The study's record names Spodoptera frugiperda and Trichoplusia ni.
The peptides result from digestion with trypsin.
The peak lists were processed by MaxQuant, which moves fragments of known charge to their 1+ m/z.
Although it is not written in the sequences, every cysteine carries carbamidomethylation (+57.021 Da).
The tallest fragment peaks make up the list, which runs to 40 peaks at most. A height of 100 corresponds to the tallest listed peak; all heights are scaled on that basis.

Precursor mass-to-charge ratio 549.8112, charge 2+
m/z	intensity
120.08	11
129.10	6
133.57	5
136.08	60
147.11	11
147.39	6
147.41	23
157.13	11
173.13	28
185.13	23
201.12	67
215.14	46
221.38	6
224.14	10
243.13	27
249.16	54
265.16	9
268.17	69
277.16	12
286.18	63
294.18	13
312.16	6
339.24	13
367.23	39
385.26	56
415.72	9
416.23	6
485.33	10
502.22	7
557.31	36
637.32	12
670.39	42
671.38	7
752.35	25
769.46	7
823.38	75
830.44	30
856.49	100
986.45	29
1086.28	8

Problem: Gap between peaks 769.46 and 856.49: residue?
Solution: The step is 87.03; serine (S) has residue mass 87.03 and matches it.

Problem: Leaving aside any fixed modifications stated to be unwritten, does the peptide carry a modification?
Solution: No, nothing to report.

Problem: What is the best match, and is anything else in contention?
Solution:
  LESVLGDPLR (0.99)

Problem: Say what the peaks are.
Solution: 856.49 y8, 385.26 y3, 215.14 a2, 670.39 y6, 557.31 y5, 243.13 b2, 769.46 y7, 312.16 b3-H2O

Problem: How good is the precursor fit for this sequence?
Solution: Theory gives m/z 549.8113; the error is then -0.2 ppm.

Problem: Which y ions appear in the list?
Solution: y3, y5, y6, y7 and y8.

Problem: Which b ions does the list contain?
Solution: b2.